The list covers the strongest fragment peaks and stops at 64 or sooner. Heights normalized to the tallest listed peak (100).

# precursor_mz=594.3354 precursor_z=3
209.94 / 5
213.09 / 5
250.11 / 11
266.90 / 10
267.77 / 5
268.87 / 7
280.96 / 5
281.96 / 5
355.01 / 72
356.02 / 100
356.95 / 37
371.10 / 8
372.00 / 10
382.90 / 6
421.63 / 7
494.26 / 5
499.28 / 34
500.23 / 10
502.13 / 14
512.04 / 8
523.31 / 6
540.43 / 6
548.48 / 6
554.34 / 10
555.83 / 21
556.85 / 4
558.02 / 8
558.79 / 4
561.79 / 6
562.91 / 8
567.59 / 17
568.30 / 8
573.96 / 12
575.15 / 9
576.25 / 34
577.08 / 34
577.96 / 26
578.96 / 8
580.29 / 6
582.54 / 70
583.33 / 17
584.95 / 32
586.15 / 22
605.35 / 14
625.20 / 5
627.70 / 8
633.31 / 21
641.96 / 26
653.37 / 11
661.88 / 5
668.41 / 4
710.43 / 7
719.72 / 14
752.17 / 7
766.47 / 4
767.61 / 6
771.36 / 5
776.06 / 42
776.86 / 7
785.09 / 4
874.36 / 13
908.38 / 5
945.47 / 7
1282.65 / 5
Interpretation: VLLDIVNATANGTPGLGR
Probability: 70%
Other contenders: VLLDIVNASANATPGLGR (confidence 20%)
The fragments do not clearly separate these candidates.
Fragment ions for the leading candidate: 499.28 [y5], 250.11 [y5^2], 771.36 [y8], 421.63 [y9^2], 785.09 [y16^2], 213.09 [b2], 554.34 [b5], 653.37 [b6], 767.61 [b7], 562.91 [b11^2], 1282.65 [b13], 641.96 [b13^2], 555.83 [y12-H2O^2], 605.35 [y13-H2O^2], 661.88 [y14-H2O^2], 582.54 [b12-H2O^2], 766.47 [b16-H2O^2], 633.31 [b13-H2O^2 or b13-NH3^2], 500.23 [y5+i]

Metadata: Enzymatic digestion was performed using trypsin. Acquired with CID fragmentation. Fragment tolerance: 0.5 m/z.